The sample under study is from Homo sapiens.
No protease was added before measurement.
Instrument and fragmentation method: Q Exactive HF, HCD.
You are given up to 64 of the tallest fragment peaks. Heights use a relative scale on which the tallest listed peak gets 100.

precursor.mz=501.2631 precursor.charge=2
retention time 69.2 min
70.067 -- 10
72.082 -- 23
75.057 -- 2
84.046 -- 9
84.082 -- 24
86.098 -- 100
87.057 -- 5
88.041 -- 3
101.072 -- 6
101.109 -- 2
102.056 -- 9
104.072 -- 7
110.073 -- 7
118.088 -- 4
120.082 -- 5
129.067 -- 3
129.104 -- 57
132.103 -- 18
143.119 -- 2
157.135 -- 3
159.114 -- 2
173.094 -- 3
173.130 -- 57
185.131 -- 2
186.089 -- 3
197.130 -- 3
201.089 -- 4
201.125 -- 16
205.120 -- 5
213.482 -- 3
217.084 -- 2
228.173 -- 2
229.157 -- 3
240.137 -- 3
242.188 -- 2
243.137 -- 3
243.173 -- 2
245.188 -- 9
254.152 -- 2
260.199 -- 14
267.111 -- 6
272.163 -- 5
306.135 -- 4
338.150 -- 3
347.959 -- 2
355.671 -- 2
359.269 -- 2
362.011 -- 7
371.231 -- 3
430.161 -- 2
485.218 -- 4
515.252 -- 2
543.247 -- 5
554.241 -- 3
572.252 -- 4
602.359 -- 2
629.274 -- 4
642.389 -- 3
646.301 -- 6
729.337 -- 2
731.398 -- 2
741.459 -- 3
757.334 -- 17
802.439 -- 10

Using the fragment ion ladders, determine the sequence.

In neutral form, the 2+ precursor at m/z 501.2631 has a mass of 1000.512 Da.

From a start of one proton (1.007), the b ions read from the N-terminal end:
b2 267.111: +266.104 = maybe E + H; order not shown
b3 338.150: +71.039 = A
b4 485.218: +147.068 = F
b5 572.252: +87.034 = S
b6 629.274: +57.022 = G
b7 757.334: +128.060 = Q
Going from the last b ion to the whole peptide (MH+ minus water): 226.17 = maybe L/I + L/I

Result: <266.104>AFSGQ<226.17>, incomplete where a mass is shown.

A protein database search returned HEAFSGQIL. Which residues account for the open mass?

266.104 Da is HE, whose residues add up to 266.102.
226.17 Da is IL, whose residues add up to 226.168.
The peptide's calculated mass is 1000.498 Da.

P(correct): 0.99
Peak labels: 84.046 -> imm E-H2O; 86.098 -> imm L/I; 101.072 -> imm Q; 102.056 -> imm E; 110.073 -> imm H; 120.082 -> imm F; 132.103 -> y1; 245.188 -> y2; 267.111 -> b2; 306.135 -> b6-H2O 2+; 338.150 -> b3; 485.218 -> b4; 554.241 -> b5-H2O; 572.252 -> b5; 629.274 -> b6; 729.337 -> a7; 757.334 -> b7